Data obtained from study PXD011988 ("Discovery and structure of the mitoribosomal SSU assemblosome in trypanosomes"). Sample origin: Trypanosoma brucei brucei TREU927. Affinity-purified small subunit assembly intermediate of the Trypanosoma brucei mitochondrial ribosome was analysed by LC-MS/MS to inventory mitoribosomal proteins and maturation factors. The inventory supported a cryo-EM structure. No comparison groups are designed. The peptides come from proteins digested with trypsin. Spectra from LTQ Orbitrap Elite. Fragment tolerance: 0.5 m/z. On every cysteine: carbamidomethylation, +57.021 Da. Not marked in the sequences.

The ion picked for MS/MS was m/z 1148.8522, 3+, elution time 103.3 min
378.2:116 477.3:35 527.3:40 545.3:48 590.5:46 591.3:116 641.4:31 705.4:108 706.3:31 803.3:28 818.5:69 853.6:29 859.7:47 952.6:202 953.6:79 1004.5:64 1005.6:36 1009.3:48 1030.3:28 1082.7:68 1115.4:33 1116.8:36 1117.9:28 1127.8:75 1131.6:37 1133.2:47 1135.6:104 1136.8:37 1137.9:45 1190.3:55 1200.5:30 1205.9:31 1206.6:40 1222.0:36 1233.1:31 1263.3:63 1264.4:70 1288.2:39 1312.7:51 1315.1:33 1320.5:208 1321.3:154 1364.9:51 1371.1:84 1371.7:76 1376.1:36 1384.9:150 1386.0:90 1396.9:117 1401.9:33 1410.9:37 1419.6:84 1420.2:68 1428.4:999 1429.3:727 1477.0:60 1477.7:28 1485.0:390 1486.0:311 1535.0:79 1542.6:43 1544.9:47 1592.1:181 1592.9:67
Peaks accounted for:
m/z 378.2: b3
m/z 590.5: b5
m/z 591.3: y5
m/z 705.4: y6
m/z 706.3: y6 iso1
m/z 818.5: y7
m/z 859.7: y15++
m/z 952.6: y16++ or y24+++
m/z 1004.5: y9
m/z 1005.6: y9 iso1
m/z 1009.3: y17++
m/z 1082.7: y18++
m/z 1135.6: y10
m/z 1136.8: y10 iso1
m/z 1205.9: y20++
m/z 1206.6: y11
m/z 1263.3: y21++
m/z 1320.5: y22++
m/z 1371.1: b23++
m/z 1384.9: y23++
m/z 1428.4: y24++
m/z 1485.0: y25++
m/z 1592.1: y27++
Match: VYDVLSENDDMFIWLCHTAMSVLNPGDM(+15.99)R
Reliability: firm, 98%
PTMs: oxidation on M28 | Calculated monoisotopic mass: 3443.5295 Da | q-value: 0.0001 | Observed mass: 3443.535 Da